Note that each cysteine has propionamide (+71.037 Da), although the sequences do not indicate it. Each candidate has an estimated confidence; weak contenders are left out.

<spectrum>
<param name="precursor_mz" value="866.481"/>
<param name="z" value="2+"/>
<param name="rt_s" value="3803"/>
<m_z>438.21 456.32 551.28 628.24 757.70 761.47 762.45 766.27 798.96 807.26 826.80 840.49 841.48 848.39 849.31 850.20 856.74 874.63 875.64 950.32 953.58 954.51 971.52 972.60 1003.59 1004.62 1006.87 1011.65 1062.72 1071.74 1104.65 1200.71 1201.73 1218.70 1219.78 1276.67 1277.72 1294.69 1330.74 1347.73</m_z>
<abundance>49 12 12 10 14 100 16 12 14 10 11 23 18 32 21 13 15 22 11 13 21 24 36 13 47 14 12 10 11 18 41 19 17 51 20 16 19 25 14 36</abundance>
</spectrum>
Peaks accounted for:
m/z 438.21: y4
m/z 551.28: y5
m/z 761.47: y7
m/z 874.63: y8
m/z 1003.59: y9
m/z 1104.65: y10
m/z 1218.70: y11
m/z 1347.73: y12
m/z 628.24: b6
m/z 971.52: b9
m/z 1294.69: b12
m/z 1200.71: y11-H2O
m/z 1330.74: y12-NH3
m/z 840.49: b8-H2O
m/z 953.58: b9-H2O
m/z 954.51: b9-NH3
m/z 1276.67: b12-H2O
m/z 1277.72: b12-NH3
m/z 762.45: y7 iso1
m/z 875.64: y8 iso1
m/z 972.60: b9 iso1
m/z 1004.62: y9 iso1
m/z 1201.73: y11-H2O iso1
m/z 1219.78: y11 iso1
Proposed sequence: LSALENTELPLIYAGK
P(correct): 0.99
PTMs: none; Monoisotopic mass: 1730.9455 Da; Share of listed intensity explained: 73%; Observed mass: 1730.947 Da

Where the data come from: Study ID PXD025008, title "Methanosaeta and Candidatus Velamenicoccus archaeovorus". Sample details: run type: fraction series; organism: Methanosaeta and Candidatus Velamenicoccus archaeovorus (enrichment culture); material: cells; medium: methanogenic medium with limonene as carbon source; fraction: gel slice 02. The proteins underwent trypsin digestion. The measurements used LTQ Orbitrap Velos as the mass spectrometer and CID for fragmentation. MS2 resolution: low (0.5 m/z tolerance).